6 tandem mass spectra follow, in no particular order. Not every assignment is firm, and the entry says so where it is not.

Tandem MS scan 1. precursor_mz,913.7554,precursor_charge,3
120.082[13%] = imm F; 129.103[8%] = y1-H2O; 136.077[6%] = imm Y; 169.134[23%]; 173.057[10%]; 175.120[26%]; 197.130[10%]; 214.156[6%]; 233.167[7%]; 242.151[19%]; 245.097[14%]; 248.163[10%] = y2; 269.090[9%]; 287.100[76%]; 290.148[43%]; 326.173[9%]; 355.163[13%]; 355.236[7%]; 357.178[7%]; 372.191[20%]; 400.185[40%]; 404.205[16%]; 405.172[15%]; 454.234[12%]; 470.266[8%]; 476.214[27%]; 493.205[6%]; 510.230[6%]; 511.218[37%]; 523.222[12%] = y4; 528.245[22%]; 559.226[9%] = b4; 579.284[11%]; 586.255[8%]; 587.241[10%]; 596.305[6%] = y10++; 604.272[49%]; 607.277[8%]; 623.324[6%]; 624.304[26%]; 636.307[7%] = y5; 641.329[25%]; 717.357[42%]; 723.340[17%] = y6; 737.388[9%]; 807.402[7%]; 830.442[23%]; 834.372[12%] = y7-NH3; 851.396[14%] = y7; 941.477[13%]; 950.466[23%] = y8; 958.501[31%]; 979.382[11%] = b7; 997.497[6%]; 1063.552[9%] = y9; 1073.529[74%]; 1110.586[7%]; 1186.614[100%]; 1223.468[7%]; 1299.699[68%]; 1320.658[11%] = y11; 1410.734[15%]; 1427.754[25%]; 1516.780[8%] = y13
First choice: YTFM[Oxidation]YQEPM[Oxidation]PVEQLVQSLC[Carbamidomethyl]DTK
Posterior probability: 90%
Modifications: oxidation on M4, oxidation on M9 and carbamidomethylation on C19
Theoretical neutral mass: 2738.2278 Da
Cleavages seen: 12 of 21
Order taken from the database: Y1-M4, Y5-E7, P8-M9, P10-V11, C19-D20, T21-K22

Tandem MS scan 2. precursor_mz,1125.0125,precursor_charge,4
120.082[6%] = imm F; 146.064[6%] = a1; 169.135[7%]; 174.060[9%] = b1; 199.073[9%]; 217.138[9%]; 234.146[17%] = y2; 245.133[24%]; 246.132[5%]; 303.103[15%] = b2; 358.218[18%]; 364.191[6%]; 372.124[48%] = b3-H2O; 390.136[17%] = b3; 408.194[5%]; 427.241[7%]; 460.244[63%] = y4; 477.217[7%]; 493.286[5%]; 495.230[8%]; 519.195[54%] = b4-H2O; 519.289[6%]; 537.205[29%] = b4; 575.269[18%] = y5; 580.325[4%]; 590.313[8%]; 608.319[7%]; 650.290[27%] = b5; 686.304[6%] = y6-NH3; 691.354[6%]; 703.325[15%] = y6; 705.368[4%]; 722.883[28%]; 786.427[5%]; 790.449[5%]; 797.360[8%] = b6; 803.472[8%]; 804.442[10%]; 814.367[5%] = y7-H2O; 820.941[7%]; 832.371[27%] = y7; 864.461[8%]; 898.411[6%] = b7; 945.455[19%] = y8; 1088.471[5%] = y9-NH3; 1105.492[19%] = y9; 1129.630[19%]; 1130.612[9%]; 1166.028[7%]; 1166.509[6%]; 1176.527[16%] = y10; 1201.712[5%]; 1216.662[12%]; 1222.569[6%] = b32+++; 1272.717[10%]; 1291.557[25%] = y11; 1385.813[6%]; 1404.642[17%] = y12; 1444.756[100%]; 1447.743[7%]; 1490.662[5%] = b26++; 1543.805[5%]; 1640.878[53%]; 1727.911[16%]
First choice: [Acetyl]-MESFLFTSESVNEGHPDKLC[Carbamidomethyl]DQISDAILDAC[Carbamidomethyl]LEQDPESK
Posterior probability: 90%
Modifications: acetylation on the N-terminus, carbamidomethylation on C20 and carbamidomethylation on C31
Theoretical neutral mass: 4495.9982 Da
Cleavages seen: 18 of 38
Order taken from the database: S8-A26, P36-E37, S38-K39

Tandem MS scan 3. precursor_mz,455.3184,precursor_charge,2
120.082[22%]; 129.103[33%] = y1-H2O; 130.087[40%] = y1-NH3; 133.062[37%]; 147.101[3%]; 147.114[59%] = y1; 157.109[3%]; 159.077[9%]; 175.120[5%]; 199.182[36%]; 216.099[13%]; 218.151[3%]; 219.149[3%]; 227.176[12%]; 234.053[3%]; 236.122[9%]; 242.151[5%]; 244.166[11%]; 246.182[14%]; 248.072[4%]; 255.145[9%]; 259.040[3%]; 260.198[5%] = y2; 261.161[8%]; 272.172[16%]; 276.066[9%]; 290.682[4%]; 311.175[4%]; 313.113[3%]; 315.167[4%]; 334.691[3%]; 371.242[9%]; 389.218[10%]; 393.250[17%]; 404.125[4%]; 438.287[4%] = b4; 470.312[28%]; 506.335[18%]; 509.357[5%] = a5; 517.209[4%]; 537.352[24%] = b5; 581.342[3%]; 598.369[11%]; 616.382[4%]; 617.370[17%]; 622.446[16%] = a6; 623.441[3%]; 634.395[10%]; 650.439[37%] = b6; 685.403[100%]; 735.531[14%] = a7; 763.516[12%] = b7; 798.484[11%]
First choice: RPALVLLK
Posterior probability: 60%
Competing matches: anything else - 40%

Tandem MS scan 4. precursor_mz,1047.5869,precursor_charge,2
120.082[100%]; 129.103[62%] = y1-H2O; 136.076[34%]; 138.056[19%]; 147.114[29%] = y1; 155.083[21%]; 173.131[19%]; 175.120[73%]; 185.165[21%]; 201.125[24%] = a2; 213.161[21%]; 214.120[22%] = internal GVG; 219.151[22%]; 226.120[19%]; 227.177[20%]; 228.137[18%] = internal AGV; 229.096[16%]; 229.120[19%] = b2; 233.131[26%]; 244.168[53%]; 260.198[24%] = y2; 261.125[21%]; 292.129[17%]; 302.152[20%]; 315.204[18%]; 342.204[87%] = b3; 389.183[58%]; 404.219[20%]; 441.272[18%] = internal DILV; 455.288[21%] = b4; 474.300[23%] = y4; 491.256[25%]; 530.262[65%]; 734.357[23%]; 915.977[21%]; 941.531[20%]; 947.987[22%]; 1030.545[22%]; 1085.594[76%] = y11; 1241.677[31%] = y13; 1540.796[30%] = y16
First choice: LDILVNNAGVGGANVNVDVLK
Posterior probability: 90%
Modifications: none
Theoretical neutral mass: 2093.1481 Da
Cleavages seen: 9 of 20
Order taken from the database: L1-D2, N6-A8, G9-V10, G11-V17, D18-V19

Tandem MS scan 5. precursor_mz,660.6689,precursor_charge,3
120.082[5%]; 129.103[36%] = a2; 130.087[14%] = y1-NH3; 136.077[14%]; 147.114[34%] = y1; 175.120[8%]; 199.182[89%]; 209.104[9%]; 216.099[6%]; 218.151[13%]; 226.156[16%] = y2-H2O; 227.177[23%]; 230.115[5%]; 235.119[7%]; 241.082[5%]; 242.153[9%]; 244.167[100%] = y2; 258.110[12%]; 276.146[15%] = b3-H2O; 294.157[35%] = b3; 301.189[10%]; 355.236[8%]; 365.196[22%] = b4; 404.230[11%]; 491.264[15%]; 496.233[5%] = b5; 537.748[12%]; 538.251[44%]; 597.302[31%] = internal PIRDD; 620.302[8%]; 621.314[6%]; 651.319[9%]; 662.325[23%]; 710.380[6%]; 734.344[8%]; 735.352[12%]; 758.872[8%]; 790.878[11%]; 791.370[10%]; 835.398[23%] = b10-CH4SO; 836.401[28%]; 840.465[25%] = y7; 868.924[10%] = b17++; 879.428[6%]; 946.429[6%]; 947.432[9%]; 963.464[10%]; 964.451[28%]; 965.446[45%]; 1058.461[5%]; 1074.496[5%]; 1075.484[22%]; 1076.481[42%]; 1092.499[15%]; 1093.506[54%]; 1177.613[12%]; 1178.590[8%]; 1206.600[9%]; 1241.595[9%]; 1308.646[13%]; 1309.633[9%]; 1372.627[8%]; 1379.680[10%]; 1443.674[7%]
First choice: GVHAMGGM[Oxidation]AAQIPIRDDPK
Posterior probability: 80%
Competing matches: GVHAM[Oxidation]GGMAAQIPIRDDPK - 5%

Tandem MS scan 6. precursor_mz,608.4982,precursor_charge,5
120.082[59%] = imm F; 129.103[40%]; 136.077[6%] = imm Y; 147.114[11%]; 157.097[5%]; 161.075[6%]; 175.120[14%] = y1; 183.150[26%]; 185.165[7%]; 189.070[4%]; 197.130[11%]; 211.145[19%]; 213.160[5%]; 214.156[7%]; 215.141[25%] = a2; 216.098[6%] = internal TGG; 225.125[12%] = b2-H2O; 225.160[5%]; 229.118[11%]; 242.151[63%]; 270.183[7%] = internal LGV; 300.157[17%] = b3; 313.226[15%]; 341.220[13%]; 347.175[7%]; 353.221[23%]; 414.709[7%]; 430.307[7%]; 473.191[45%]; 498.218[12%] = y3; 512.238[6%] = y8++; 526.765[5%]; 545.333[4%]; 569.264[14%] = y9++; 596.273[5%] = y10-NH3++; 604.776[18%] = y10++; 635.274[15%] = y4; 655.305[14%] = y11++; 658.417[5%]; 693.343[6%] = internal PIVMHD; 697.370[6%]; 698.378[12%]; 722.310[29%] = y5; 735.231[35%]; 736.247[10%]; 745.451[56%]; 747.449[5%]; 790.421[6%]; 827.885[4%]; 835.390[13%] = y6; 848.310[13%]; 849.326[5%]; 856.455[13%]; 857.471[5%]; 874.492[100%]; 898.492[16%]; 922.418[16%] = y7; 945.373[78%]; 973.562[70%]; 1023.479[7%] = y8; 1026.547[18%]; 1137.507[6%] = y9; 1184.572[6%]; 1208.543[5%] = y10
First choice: ELGVPIVMHDYLTGGFTANTSLSHYC[Carbamidomethyl]R
Posterior probability: 90%
Modifications: carbamidomethylation on C26
Theoretical neutral mass: 3037.4426 Da
Cleavages seen: 11 of 26
Order taken from the database: E1-G3, V4-F16, Y25-C26

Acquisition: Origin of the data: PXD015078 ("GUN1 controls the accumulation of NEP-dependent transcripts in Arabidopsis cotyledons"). The analysed material came from Arabidopsis thaliana. The digesting enzyme was trypsin. Spectra from Q Exactive.